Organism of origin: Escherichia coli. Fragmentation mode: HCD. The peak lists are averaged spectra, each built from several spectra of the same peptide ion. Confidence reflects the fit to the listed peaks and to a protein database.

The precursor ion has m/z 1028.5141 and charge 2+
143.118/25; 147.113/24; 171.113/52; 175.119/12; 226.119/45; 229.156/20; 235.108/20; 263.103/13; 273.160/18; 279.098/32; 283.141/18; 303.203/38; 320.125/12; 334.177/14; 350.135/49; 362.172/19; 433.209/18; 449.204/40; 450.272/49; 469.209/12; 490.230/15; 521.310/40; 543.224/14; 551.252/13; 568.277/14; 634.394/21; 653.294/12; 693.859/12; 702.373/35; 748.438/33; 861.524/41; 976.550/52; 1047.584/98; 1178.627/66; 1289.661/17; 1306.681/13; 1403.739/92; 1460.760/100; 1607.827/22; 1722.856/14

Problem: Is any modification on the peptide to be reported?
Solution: None.

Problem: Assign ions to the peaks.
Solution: 1460.760 = y14; 1047.584 = y10; 1403.739 = y13; 1178.627 = y11; 171.113 = b2; 976.550 = y9; 450.272 = y4; 350.135 = internal AYD; 226.119 = internal PQ; 861.524 = y8; 521.310 = y5; 449.204 = b4; 303.203 = y3; 702.373 = y13++; 748.438 = y7; 279.098 = internal YD; 143.118 = a2; 147.113 = y1; 1607.827 = y15; 634.394 = y6; 229.156 = y2-NH3; 235.108 = internal AY; 283.141 = internal GPQ; 1289.661 = y12-NH3; 334.177 = b3; 543.224 = internal PQMAD; 1722.856 = y16; 263.103 = internal DF; 1306.681 = y12; 693.859 = y13-NH3++; 653.294 = b6; 320.125 = internal DFG

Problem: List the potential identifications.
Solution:
1. VAYDFGPQMADLNLAFGVK: 0.99

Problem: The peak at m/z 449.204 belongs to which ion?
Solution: Ion b4 is the peak at m/z 449.204: the first 4 residues (VAYD), charge 1+.